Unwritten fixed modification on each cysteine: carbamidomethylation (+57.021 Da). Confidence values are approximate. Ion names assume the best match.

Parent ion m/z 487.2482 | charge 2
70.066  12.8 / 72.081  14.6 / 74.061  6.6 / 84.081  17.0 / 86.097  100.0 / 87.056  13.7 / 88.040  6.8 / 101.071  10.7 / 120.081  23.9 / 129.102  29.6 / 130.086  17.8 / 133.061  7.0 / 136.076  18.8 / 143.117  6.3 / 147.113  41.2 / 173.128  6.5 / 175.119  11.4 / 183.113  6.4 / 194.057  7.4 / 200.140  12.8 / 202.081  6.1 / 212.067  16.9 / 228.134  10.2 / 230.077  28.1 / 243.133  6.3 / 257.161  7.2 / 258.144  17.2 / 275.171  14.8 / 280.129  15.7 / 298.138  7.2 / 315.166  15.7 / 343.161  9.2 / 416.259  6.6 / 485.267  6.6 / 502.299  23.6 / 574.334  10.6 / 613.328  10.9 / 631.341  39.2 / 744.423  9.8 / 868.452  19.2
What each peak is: imm. K-NH3 at 84.081, imm. L/I at 86.097, imm. N at 87.056, a1 at 88.040, imm. Q at 101.071, y1-H2O at 129.102, y1-NH3 at 130.086, y1 at 147.113, NL-CO internal at 200.140, a2 at 202.081, b2-H2O at 212.067, NL internal at 228.134, b2 at 230.077, LE internal at 243.133, y2-H2O at 257.161, y2-NH3 at 258.144, y2 at 275.171, a3 at 315.166, b3 at 343.161, y4-NH3 at 485.267, y4 at 502.299, y5-H2O at 613.328, y5 at 631.341, y6 at 744.423
Best candidate: [+27.9949]-SNLENLQK, 85%
Modified residues: formylation on the N-terminus
Molecular formula: C40H68N12O16
Calculated mass: 972.4876 Da
Intensity explained: 72%
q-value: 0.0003

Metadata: The analysed material came from Arabidopsis thaliana. The proteins had been digested by trypsin. The mass spectrometer was Q Exactive HF. Note that fragments of known charge are reported as if singly charged.